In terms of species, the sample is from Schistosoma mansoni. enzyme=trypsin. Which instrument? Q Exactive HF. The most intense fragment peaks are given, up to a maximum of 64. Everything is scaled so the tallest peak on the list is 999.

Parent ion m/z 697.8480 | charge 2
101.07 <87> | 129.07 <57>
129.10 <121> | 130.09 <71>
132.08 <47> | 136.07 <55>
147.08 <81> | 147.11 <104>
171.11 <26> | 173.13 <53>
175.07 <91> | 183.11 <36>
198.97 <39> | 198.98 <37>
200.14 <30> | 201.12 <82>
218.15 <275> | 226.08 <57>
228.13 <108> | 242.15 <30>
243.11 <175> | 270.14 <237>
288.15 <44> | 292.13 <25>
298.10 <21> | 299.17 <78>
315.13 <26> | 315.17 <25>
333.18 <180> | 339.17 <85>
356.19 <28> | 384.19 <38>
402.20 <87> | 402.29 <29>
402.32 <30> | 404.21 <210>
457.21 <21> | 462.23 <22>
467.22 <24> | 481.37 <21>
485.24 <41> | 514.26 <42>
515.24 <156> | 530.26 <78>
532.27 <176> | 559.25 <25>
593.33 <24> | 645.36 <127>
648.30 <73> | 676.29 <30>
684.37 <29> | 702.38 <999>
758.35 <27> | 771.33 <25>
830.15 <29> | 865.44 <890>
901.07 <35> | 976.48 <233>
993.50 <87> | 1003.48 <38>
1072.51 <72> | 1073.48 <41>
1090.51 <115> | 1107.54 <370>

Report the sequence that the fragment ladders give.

Neutral precursor mass: 1393.681 Da, from m/z 697.8480 at charge 2+.

y series from the C-terminal end, starting value H2O + H+ (19.018):
y1 147.11: +128.09 = K
y2 218.15: +71.04 = A
y3 333.18: +115.03 = D
y4 404.21: +71.03 = A
y5 532.27: +128.06 = Q
y6 645.36: +113.09 = L/I
y7 702.38: +57.02 = G
y8 865.44: +163.06 = Y
y9 993.50: +128.06 = Q
y10 1107.54: +114.04 = N
MH+ minus the last y ion: 287.15 = possibly M + R (order not shown)

b series, read from the N-terminus, starting from a proton (1.007):
b2 175.07: +174.06 = perhaps S + S
b3 288.15: +113.08 = L/I
b4 402.20: +114.05 = N
b5 530.26: +128.06 = Q

Putting the steps together: [174.06]LNQYGLQADAK. This is not a full sequence. Mass does not tell L from I, so L stands for either.

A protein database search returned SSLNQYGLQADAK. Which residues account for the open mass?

The gap of 174.06 is SS, calculated 174.064.
The peptide's calculated mass is 1393.684 Da.

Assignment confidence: 99%
Fragment assignments: 101.07 Imm-Q, 129.10 y1-18, 130.09 y1-17, 136.07 Imm-Y, 147.08 a2, 147.11 y1, 171.11 int GL, 175.07 b2, 200.14 y2-18, 201.12 y2-17, 218.15 y2, 228.13 int LN, 242.15 int LQ, 243.11 int NQ, 270.14 b3-18, 288.15 b3, 292.13 int QY, 299.17 int GLQ, 315.13 int QAD, 315.17 y3-18, 333.18 y3, 356.19 int LNQ, 384.19 b4-18, 402.20 b4, 404.21 y4, 462.23 int QYGL, 514.26 y5-18, 515.24 y5-17, 530.26 b5, 532.27 y5, 645.36 y6, 676.29 b6-17, 684.37 y7-18, 702.38 y7, 865.44 y8, 976.48 y9-17, 993.50 y9, 1090.51 y10-17, 1107.54 y10